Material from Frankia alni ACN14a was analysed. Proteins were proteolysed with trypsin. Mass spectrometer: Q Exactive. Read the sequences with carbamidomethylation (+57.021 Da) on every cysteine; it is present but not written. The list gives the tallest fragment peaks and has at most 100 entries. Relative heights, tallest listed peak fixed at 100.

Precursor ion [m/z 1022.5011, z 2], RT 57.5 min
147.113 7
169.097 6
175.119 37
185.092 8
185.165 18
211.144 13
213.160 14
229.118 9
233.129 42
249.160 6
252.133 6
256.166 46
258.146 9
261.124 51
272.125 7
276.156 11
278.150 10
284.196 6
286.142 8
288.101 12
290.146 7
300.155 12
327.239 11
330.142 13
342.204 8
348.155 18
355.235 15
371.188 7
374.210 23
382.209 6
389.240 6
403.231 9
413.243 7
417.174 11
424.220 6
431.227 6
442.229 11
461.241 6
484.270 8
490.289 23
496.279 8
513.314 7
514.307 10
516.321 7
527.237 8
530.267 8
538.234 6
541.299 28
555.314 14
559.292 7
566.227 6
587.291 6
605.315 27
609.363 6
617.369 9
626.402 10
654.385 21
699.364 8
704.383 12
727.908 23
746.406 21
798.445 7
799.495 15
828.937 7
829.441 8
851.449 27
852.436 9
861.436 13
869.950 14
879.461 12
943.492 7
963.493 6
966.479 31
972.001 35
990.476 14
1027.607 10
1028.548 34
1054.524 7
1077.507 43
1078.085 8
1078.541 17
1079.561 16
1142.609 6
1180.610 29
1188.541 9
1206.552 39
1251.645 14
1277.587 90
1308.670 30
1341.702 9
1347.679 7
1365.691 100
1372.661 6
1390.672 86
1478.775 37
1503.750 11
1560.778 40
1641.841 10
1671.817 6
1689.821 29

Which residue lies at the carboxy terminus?
K, lysine.

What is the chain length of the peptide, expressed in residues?
Peptide length = 19 residues.

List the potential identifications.
MSSPYLGGATIDFVDTIEK (very strong, 99%)

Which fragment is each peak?
  147.113 y1+
  276.156 y2+
  389.240 y3+
  490.289 y4+
  605.315 y5+
  704.383 y6+
  851.449 y7+
  966.479 y8+
  1079.561 y9+
  1180.610 y10+
  1251.645 y11+
  1308.670 y12+
  1365.691 y13+
  1478.775 y14+
  1641.841 y15+
  869.950 y16++
  566.227 b5+
  258.146 y2-H2O+
  1347.679 y13-H2O+
  861.436 y16-NH3++
  288.101 b3-H2O+
  538.234 a5+
  272.125 internal-SSP
  348.155 internal-SPY
  374.210 internal-PYL
  431.227 internal-PYLG
  461.241 internal-SPYL
  559.292 internal-PYLGGA

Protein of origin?
Core domain-containing protein (FRAAL5127, Q0RFH6), residues 81 to 99.

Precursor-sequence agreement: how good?
Using the theoretical m/z of 1022.5008, one obtains an error of +0.3 ppm.

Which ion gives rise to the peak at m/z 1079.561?
That peak, m/z 1079.561, is y9+: the last 9 residues (IDFVDTIEK), charge 1+.

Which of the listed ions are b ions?
b5.